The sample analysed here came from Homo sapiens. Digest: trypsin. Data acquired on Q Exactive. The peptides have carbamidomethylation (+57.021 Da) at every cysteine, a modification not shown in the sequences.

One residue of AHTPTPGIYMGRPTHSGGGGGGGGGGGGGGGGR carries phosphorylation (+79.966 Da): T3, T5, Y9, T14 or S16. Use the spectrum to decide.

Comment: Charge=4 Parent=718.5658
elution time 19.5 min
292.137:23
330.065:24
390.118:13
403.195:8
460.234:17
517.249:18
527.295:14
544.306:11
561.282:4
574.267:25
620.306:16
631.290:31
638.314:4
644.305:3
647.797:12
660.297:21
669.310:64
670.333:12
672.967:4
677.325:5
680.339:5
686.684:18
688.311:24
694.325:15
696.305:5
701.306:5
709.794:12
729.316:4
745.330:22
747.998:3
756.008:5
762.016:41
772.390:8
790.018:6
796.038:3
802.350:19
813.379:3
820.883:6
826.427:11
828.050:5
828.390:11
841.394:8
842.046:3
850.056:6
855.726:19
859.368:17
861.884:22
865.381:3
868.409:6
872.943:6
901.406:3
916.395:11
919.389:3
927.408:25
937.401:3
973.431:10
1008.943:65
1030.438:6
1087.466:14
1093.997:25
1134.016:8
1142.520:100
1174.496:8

The location is T3: AHT[Phospho]PTPGIYMGRPTHSGGGGGGGGGGGGGGGGR. Supporting ion data: b3 at 390.118 and y30^3+ at 828.050. Fit: T3, not T5. y28^3+ at 762.016, y25^2+ at 1008.943 and y28^2+ at 1142.520: consistent with T3, not with Y9. Looking at y28^3+ at 762.016, y25^2+ at 1008.943 and y28^2+ at 1142.520, the match is with T3, not with T14.

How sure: 98%
Fragment annotation:
460.234	y6
517.249	y7
574.267	y8
631.290	y9
688.311	y10
745.330	y11
802.350	y12
859.368	y13
916.395	y14
973.431	y15
1030.438	y16
1087.466	y17
1174.496	y18
861.884	y23^2+
927.408	y24^2+
1008.943	y25^2+
672.967	y25^3+
1093.997	y27^2+
1142.520	y28^2+
762.016	y28^3+
828.050	y30^3+
390.118	b3
1134.016	y28-NH3^2+
292.137	b3-H3PO4
644.305	b7-H3PO4
828.390	y30^3+ 13C